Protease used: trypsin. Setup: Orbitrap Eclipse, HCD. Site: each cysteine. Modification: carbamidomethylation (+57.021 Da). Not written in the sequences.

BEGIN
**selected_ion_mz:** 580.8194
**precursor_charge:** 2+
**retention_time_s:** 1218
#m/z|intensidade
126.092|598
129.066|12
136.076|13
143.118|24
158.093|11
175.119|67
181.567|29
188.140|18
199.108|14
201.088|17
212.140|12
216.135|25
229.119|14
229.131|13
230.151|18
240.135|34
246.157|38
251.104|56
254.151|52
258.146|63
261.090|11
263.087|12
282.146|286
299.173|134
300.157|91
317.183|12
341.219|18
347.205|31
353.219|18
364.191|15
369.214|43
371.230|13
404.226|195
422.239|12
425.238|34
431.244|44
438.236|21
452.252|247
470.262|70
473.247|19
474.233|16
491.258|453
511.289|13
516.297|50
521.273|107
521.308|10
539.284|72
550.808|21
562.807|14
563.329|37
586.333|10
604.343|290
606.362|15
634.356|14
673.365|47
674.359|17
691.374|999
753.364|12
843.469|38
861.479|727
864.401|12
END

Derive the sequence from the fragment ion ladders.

The precursor m/z of 580.8194 at charge 2+ translates to a neutral mass of 1159.624 Da.

y-ion series, C-terminus onward, starting at 19.018 (water plus a proton):
y1 175.119: +156.101 = R
y2 246.157: +71.038 = A
y3 347.205: +101.048 = T
y4 404.226: +57.021 = G
y5 491.258: +87.032 = S
y6 604.343: +113.085 = L/I
y7 691.374: +87.031 = S
y ion 861.479: +170.105 = a gap that may be A + V, or G + L/I (this step gives no order)
From the end of the y ladder to the whole peptide (MH+): 299.15 = a gap that may be L/I + W (this step gives no order)

b series, read from the N-terminus, beginning at a proton (1.007):
b2 300.157: +299.150 = a gap that may be L/I + W (this step gives no order)
b ion 470.262: +170.105 = a gap that may be A + V, or G + L/I (this step gives no order)

From these steps alone: (299.150 Da)(170.105 Da)SLSGTAR. L stands for leucine or isoleucine, which have the same mass.

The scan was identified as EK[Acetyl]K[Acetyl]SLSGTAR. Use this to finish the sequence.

299.150: EK[Acetyl], 299.148 by calculation
170.105: K[Acetyl], 170.106 by calculation
Whole peptide: calculated 1159.620 Da, measured 1159.624.

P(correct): 90%
Peak annotations: 126.092 is imm K(ac)-NH3, 143.118 is imm K(ac), 158.093 is y1-NH3, 175.119 is y1, 229.131 is y2-NH3, 230.151 is int(K[Acetyl]S-CO), 240.135 is int(K[Acetyl]S-H2O), 246.157 is y2, 258.146 is int(K[Acetyl]S), 282.146 is b2-H2O, 300.157 is b2, 341.219 is int(K[Acetyl]K[Acetyl]), 347.205 is y3, 353.219 is int(K[Acetyl]SL-H2O), 371.230 is int(K[Acetyl]SL), 404.226 is y4, 422.239 is y8-H2O²⁺, 431.244 is y8²⁺, 452.252 is b3-H2O, 470.262 is b3, 473.247 is y5-H2O, 474.233 is y5-NH3, 491.258 is y5, 516.297 is y9²⁺, 539.284 is b4-H2O, 586.333 is y6-H2O, 604.343 is y6, 673.365 is y7-H2O, 691.374 is y7, 843.469 is y8-H2O, 861.479 is y8